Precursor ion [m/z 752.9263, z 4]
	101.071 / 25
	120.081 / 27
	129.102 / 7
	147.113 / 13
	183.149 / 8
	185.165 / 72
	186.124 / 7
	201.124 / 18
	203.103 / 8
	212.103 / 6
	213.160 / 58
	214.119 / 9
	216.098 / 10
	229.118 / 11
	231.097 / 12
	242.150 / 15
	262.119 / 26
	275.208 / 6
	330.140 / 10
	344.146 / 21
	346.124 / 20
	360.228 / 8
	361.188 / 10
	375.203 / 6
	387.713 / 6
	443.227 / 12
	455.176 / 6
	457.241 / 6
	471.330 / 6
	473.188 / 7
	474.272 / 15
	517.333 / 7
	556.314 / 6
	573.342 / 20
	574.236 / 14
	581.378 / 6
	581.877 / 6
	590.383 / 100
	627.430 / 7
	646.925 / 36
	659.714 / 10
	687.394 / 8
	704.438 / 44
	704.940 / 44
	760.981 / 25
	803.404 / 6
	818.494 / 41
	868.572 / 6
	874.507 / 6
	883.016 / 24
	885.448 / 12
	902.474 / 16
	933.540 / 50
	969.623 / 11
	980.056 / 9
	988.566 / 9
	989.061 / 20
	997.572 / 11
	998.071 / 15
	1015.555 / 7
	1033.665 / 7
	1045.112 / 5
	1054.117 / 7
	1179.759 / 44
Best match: VLFNVNSQLQTEDIDIPLTQIRPVKK
Confidence: 99%
PTMs: none
Formula: C135H226N36O41
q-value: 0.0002
Protein match: F-ATPase gamma subunit (Mp_5g19870, A0AAF6BK76)
Position in protein: 112-137
Organism: Marchantia polymorpha
Measured neutral mass: 3007.676 Da
Peaks accounted for: 101.071 (Q immonium); 120.081 (F immonium); 129.102 (y1-H2O); 147.113 (y1); 185.165 (a2); 186.124 (int NV-CO); 201.124 (int DI-CO); 203.103 (int TE-CO); 213.160 (b2); 214.119 (int NV); 216.098 (int SQ); 229.118 (int DI); 231.097 (int TE); 242.150 (int QL); 262.119 (int FN); 275.208 (y2); 330.140 (int NSQ); 344.146 (int DID); 346.124 (int TED); 360.228 (b3); 361.188 (int FNV); 375.203 (int LFN); 443.227 (int NSQL); 457.241 (b4-NH3); 471.330 (y4); 473.188 (int EDID); 474.272 (b4); 556.314 (b5-NH3); 573.342 (b5); 581.378 (y10-H2O++); 581.877 (y10-H2O++ 13C); 590.383 (y10++); 627.430 (y5); 646.925 (y11++); 704.438 (y12++); 704.940 (y12++ 13C); 760.981 (y13++); 818.494 (y14++); 868.572 (y7); 874.507 (y15-NH3++); 883.016 (y15++); 885.448 (b8-NH3); 902.474 (b8); 933.540 (y16++); 969.623 (y8); 988.566 (y17-H2O++); 989.061 (y17-NH3++); 997.572 (y17++); 998.071 (y17++ 13C); 1015.555 (b9); 1045.112 (y18-H2O++); 1054.117 (y18++); 1179.759 (y10)

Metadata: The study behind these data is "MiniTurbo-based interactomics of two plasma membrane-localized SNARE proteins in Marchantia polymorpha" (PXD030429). Species of origin: Marchantia polymorpha. The peptides come from proteins digested with trypsin. The spectra come from Q Exactive, and fragmentation was by HCD.